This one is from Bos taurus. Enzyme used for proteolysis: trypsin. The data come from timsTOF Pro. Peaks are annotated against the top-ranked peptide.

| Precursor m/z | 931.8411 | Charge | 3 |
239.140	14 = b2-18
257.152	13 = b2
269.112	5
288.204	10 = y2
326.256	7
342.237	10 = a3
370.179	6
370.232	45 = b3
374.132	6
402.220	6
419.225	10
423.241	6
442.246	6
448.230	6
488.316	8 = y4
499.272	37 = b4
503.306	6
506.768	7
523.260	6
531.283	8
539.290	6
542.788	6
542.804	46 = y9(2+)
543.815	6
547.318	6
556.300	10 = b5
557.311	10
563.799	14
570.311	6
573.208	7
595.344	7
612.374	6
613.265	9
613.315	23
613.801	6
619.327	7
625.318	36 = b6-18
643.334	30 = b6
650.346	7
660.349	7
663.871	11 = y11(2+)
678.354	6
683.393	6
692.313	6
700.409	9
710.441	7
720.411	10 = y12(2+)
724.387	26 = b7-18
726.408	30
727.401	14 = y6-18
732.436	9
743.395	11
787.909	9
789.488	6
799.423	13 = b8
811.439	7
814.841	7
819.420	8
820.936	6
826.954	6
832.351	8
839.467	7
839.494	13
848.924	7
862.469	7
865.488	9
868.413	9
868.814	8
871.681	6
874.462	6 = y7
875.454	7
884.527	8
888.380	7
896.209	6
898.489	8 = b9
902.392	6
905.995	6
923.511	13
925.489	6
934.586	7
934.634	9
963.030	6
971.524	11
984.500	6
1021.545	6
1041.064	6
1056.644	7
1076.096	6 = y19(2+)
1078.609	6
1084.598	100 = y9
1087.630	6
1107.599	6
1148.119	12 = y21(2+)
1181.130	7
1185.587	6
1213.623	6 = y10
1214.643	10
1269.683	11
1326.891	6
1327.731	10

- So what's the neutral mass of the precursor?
  From (m/z − 1.00728) × 3 we get 2792.501 Da.

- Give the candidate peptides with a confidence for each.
  1. [+42.0106]-TLLEGSVGVEDLVLLEPLEQESLIR, confident, 99%

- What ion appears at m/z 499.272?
  The peak at m/z 499.272 is assigned to b4, which represents the first 4 residues (TLLE), charge 1+.

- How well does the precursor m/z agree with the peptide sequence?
  Calc. m/z 931.8426, error -1.6 ppm.